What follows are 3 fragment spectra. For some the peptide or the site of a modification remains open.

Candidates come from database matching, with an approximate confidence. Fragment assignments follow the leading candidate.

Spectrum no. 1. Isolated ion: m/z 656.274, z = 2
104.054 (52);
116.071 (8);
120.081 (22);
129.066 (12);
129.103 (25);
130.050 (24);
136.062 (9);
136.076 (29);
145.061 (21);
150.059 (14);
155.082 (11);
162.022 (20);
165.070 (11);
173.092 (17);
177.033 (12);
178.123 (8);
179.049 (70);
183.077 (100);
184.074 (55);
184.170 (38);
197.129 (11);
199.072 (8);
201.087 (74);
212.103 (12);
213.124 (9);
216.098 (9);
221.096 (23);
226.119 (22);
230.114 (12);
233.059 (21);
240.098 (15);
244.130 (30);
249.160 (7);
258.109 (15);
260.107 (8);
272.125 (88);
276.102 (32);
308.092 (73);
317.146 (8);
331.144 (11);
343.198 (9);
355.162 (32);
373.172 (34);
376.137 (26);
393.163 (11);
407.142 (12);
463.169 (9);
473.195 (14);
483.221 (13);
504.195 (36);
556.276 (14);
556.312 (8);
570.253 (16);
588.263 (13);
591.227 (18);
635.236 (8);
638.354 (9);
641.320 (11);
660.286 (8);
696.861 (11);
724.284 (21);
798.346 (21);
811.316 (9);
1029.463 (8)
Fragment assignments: 221.096 [y2], 724.284 [y6], 811.316 [y7], 130.050 [b1], 201.087 [b2], 272.125 [b3], 373.172 [b4], 588.263 [b6], 331.144 [y3-H2O], 660.286 [y6-CH4SO], 183.077 [b2-H2O], 355.162 [b4-H2O], 483.221 [b5-H2O], 570.253 [b6-H2O], 798.346 [b8-H2O], 173.092 [a2], 244.130 [a3], 212.103 [int(TQ-H2O)], 216.098 [int(QS)], 230.114 [int(TQ)], 260.107 [int(QM)], 276.102 [int(M[+15.9949]Q)], 317.146 [int(TQS)], 376.137 [int(PMM[+15.9949])], 407.142 [int(MM[+15.9949]Q)], 463.169 [int(SPMM[+15.9949])], 504.195 [int(PMM[+15.9949]Q)], 635.236 [int(PMM[+15.9949]QM)], 104.054 [M immonium]
What it could be: {"[+42.0106]-SAATQSPMM[+15.9949]QMA": "60%", "[+42.0106]-SAATQSPM[+15.9949]MQMA": "40%"}
Protein match: BAG family molecular chaperone regulator 3 (Bag3, Q9JLV1)

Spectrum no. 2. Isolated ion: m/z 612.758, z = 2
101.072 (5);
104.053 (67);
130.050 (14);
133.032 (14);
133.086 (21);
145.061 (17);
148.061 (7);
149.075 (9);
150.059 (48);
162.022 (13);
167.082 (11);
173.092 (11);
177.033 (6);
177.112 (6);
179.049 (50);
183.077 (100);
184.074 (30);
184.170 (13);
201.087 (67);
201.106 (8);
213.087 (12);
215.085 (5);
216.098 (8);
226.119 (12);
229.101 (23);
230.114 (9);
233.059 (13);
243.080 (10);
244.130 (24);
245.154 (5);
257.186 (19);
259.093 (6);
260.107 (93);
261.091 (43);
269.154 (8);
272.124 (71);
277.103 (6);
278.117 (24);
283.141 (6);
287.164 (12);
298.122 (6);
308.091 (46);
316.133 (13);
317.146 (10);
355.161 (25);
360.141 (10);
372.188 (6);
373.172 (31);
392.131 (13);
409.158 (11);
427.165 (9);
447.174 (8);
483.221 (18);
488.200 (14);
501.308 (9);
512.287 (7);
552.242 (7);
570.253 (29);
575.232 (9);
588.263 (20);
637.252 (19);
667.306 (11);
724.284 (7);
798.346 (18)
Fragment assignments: 150.059 [y1], 278.117 [y2], 409.158 [y3], 637.252 [y5], 724.284 [y6], 130.050 [b1], 201.087 [b2], 272.124 [b3], 373.172 [b4], 588.263 [b6], 260.107 [y2-H2O], 261.091 [y2-NH3], 392.131 [y3-NH3], 183.077 [b2-H2O], 355.161 [b4-H2O], 483.221 [b5-H2O], 570.253 [b6-H2O], 667.306 [b7-H2O], 798.346 [b8-H2O], 173.092 [a2], 244.130 [a3], 201.106 [int(PM-CO)], 216.098 [int(QS)], 229.101 [int(PM)], 230.114 [int(TQ)], 298.122 [int(SPM-H2O)], 316.133 [int(SPM)], 317.146 [int(TQS)], 360.141 [int(PMM)], 372.188 [int(AATQ)], 447.174 [int(SPMM)], 488.200 [int(PMMQ)], 101.072 [Q immonium], 104.053 [M immonium]
What it could be: {"[+42.0106]-SAATQSPMMQM": "99%"}
Backbone bonds with an ion: 9 of 10
Protein match: BAG family molecular chaperone regulator 3 (Bag3, Q9JLV1)

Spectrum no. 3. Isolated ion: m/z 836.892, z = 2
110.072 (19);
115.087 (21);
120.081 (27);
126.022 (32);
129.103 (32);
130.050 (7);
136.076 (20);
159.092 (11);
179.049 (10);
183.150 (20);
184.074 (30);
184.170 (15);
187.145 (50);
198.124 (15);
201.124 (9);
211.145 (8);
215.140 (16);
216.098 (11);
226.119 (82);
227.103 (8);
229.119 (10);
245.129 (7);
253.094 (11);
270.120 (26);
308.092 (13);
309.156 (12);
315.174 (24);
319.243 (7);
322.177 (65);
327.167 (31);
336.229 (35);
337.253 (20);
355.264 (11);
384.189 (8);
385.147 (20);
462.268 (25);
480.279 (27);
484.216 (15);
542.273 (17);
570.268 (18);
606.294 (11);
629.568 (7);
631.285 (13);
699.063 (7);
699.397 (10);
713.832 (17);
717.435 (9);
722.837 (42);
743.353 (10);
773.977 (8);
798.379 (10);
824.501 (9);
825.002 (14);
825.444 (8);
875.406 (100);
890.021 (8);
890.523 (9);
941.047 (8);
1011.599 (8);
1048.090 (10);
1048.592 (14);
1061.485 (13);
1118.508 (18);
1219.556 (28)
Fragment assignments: 270.120 [y2], 385.147 [y3], 484.216 [y4], 631.285 [y5], 875.406 [y7], 1061.485 [y8], 1118.508 [y9], 1219.556 [y10], 722.837 [y12^2], 229.119 [b2], 798.379 [b7], 253.094 [y2-NH3], 713.832 [y12-H2O^2], 201.124 [a2], 309.156 [int(PQT-H2O)], 327.167 [int(PQT)], 384.189 [int(PQTG)], 570.268 [int(PQTGW)], 606.294 [int(PFFVD)], 743.353 [int(PFFVDH)], 110.072 [H immonium], 120.081 [F immonium], 159.092 [W immonium]
What it could be: {"IDPQTGWPFFVDHN": "99%"}
Backbone bonds with an ion: 9 of 13
Protein match: BAG family molecular chaperone regulator 3 (Bag3, Q9JLV1)

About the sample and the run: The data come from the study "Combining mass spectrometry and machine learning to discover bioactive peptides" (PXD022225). The origin of the sample is Mus musculus. The spectra come from peptides that were not subjected to protease digestion. Fragmentation used: HCD.